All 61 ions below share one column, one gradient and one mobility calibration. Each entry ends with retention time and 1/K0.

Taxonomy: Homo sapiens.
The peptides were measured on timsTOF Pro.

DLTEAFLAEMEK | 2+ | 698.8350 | 88.0 min | 0.975
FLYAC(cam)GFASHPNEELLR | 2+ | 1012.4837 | 64.1 min | 1.239
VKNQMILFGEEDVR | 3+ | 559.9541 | 54.3 min | 0.830
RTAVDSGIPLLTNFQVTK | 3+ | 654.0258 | 74.9 min | 0.832
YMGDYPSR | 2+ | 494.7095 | 26.5 min | 0.840
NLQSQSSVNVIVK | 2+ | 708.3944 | 42.6 min | 0.993
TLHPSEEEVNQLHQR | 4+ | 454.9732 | 29.5 min | 0.788
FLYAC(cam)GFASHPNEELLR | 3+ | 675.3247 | 64.1 min | 0.929
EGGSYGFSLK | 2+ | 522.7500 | 44.5 min | 0.854
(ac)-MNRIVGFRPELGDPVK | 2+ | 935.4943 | 61.9 min | 1.171
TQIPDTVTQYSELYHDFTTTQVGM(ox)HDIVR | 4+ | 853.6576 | 80.4 min | 1.038
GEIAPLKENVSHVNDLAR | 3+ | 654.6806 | 44.5 min | 0.936
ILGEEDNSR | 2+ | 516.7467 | 22.6 min | 0.848
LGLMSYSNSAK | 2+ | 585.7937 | 43.0 min | 0.935
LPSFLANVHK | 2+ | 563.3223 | 49.3 min | 0.908
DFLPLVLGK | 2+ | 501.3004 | 83.3 min | 0.831
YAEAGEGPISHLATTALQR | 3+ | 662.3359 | 58.1 min | 0.871
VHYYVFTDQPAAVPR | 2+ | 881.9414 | 53.5 min | 1.099
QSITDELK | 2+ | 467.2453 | 36.8 min | 0.830
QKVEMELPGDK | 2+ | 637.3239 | 34.3 min | 0.922
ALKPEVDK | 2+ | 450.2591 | 15.3 min | 0.832
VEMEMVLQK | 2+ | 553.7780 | 49.3 min | 0.880
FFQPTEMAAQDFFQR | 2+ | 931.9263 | 81.8 min | 1.110
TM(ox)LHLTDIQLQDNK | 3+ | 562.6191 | 50.1 min | 0.840
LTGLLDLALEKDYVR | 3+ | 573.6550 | 78.3 min | 0.837
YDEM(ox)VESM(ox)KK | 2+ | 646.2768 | 14.6 min | 0.922
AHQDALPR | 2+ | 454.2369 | 8.4 min | 0.801
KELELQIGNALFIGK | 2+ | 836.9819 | 74.1 min | 1.098
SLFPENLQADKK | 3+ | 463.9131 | 44.0 min | 0.786
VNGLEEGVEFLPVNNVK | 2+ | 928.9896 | 75.6 min | 1.127
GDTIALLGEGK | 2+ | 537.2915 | 50.6 min | 0.873
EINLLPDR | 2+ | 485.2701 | 51.7 min | 0.822
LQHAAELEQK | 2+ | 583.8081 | 17.6 min | 0.897
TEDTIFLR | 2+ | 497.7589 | 48.1 min | 0.834
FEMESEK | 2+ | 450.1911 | 23.6 min | 0.805
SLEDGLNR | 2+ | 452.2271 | 29.1 min | 0.798
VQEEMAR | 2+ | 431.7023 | 13.7 min | 0.783
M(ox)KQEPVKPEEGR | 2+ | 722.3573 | 3.9 min | 0.973
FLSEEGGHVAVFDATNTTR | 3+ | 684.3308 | 53.8 min | 0.978
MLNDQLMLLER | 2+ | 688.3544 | 71.3 min | 0.995
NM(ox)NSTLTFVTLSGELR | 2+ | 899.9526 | 75.9 min | 1.104
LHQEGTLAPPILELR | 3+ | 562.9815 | 65.1 min | 0.801
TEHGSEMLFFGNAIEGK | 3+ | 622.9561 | 65.5 min | 0.854
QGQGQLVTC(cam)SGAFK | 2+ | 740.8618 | 39.2 min | 0.985
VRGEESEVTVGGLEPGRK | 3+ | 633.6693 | 32.8 min | 0.938
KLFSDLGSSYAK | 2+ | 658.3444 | 42.9 min | 0.975
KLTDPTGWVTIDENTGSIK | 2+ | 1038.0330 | 66.1 min | 1.174
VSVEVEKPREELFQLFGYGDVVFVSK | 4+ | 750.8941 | 93.2 min | 0.879
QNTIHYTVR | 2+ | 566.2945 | 22.0 min | 0.877
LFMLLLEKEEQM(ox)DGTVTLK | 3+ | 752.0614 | 79.4 min | 0.997
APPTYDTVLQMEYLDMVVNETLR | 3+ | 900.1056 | 107.3 min | 0.987
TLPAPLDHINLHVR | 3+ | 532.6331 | 60.2 min | 0.825
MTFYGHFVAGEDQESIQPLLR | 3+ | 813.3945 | 75.1 min | 0.947
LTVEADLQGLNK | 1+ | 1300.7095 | 54.6 min | 1.299
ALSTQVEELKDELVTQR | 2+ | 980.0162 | 66.9 min | 1.202
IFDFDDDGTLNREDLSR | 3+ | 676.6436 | 63.7 min | 0.903
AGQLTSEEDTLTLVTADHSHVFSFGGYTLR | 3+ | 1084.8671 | 83.8 min | 1.156
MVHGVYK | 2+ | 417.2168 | 11.4 min | 0.780
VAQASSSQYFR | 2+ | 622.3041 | 30.4 min | 0.927
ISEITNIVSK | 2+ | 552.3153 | 46.0 min | 0.892
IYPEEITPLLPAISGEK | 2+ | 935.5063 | 85.9 min | 1.133